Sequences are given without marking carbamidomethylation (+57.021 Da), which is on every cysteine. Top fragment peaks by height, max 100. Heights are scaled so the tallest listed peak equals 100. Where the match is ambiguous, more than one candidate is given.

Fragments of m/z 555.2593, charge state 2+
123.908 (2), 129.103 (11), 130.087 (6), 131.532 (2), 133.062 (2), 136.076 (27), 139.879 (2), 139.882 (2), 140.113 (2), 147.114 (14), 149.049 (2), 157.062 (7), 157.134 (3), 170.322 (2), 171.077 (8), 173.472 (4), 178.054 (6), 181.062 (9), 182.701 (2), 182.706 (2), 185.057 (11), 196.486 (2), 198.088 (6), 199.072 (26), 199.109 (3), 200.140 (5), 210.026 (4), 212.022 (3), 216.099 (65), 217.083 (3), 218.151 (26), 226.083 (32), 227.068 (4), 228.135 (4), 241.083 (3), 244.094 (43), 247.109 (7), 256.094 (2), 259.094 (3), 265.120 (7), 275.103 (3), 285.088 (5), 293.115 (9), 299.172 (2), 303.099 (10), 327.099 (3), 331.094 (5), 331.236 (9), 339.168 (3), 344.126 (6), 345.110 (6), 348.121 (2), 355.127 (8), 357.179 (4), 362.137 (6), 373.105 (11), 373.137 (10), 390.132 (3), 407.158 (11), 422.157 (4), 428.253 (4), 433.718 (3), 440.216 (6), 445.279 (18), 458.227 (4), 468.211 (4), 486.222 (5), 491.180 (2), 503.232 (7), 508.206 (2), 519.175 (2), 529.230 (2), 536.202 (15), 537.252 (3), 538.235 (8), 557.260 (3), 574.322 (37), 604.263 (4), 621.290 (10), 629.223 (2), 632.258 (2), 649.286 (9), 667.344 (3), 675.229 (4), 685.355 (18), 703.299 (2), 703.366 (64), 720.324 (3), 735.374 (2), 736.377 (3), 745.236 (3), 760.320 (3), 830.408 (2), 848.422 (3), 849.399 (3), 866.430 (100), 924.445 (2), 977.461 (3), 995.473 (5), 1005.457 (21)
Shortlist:
  NEYEENIAK - 0.99
PTMs: none | Chemical formula: C47H72N12O19 | Calculated mass: 1108.5037 Da | Bond coverage: 8 of 8 | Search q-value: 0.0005 | Precursor neutral mass: 1108.504 Da | Order taken from the database: none
Peak labels: y7 at 866.430, a2 at 216.099, y6 at 703.366, b2 at 244.094, y5 at 574.322, b2-H2O at 226.083, imm. Y at 136.076, y2 at 218.151, y4 at 445.279, y6-H2O at 685.355, b4 at 536.202, y1 at 147.114, y1-H2O at 129.103, b3 at 407.158, int. EEN at 373.137, int. EY at 293.115, y3 at 331.236, int. EEN-H2O at 355.127, int. EY-CO at 265.120, y1-NH3 at 130.087, y2-H2O at 200.140, y8 at 995.473, int. EENI at 486.222, int. ENI at 357.179, int. EYE at 422.157, b2-NH3 at 227.068, y4-NH3 at 428.253, int. NI at 228.135, y8-H2O at 977.461, b3-NH3 at 390.132, y7^2+ at 433.718, y7-H2O at 848.422, int. EE at 259.094, int. EY-H2O at 275.103, y7-NH3 at 849.399, int. ENI-H2O at 339.168, int. EE-H2O at 241.083, b4-NH3 at 519.175, int. NIA at 299.172, a4 at 508.206

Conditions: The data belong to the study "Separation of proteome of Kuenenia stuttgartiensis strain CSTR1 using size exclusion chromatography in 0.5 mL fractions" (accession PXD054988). The specimen is from Candidatus Kuenenia stuttgartensis. Experimental condition: run type: fraction series; strain: CSTR1; material: cell extract; extract: size exclusion fraction F17 (0.5 mL); fraction: F17. Proteolytic enzyme: trypsin. Spectra from Orbitrap Fusion, fragmentation method HCD.